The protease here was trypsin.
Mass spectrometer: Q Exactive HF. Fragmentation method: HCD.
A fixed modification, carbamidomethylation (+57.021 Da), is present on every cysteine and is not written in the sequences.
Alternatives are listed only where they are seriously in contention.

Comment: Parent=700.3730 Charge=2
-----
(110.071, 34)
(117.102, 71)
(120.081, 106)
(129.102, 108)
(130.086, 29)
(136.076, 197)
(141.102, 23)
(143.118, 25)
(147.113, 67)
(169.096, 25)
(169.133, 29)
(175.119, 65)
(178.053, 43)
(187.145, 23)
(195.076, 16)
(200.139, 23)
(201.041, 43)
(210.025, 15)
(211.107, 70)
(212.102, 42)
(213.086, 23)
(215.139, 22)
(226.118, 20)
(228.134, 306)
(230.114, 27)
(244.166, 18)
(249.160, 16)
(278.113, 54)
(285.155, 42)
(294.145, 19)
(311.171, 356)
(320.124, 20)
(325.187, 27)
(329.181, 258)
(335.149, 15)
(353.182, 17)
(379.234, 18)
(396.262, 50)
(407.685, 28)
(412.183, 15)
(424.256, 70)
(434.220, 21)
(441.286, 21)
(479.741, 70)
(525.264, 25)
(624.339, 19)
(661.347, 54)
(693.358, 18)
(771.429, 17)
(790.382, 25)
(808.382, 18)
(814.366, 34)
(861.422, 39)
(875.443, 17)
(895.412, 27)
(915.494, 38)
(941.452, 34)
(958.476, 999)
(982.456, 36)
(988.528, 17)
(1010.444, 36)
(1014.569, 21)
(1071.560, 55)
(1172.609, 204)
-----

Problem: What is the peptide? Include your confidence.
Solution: VQTIPAENIVCR (confidence 0.99)

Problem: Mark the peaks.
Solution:
958.476 y_8
311.171 b_3-18
228.134 b_2
329.181 b_3
1172.609 y_10
211.107 b_2-17
479.741 y_8^2+
424.256 b_4-18
175.119 y_1
1071.560 y_9
661.347 y_5
212.102 QT-18 internal
861.422 y_7
941.452 y_8-17
230.114 QT internal
790.382 y_6
169.096 PA internal
525.264 PAENI internal
187.145 TI-28 internal
141.102 PA-28 internal
200.139 a_2
215.139 TI internal
434.220 y_3
412.183 PAEN internal
335.149 y_2

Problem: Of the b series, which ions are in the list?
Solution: b2 and b3.

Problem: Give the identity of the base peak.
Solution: m/z 958.476: y_8, the last 8 residues (PAENIVCR), charge 1+.